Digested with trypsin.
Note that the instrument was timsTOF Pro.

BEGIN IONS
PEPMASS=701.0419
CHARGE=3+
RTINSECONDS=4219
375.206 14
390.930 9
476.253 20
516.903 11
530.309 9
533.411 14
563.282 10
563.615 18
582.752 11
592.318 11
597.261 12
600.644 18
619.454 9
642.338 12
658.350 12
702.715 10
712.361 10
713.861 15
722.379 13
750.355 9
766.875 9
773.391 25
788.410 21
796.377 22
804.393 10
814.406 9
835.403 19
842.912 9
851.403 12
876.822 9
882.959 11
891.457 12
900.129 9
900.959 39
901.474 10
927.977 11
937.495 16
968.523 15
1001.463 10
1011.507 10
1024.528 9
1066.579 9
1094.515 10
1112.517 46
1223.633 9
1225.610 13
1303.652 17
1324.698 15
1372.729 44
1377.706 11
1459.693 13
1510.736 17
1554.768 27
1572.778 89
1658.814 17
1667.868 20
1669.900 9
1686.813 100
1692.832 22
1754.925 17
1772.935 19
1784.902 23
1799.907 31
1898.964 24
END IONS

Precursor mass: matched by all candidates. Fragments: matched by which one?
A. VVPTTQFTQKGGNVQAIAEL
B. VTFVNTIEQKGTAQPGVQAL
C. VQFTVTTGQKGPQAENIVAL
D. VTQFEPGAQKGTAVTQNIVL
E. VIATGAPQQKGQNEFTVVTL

C
Match counts for b and y ions: 0 for A, 1 for B, 10 for C, 2 for D and 0 for E.

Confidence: 0.99
Fragment annotation: {"b3+": 375.21, "b4+": 476.25, "b6-H2O+": 658.35, "b14-NH3++": 713.86, "b14++": 722.38, "b16-NH3++": 835.40, "b17-H2O++": 891.46, "y18++": 937.50, "y13+": 1324.70, "b13+": 1372.73, "b15-H2O+": 1554.77, "b15+": 1572.78, "b16+": 1686.81, "b17+": 1799.91, "b18+": 1898.96}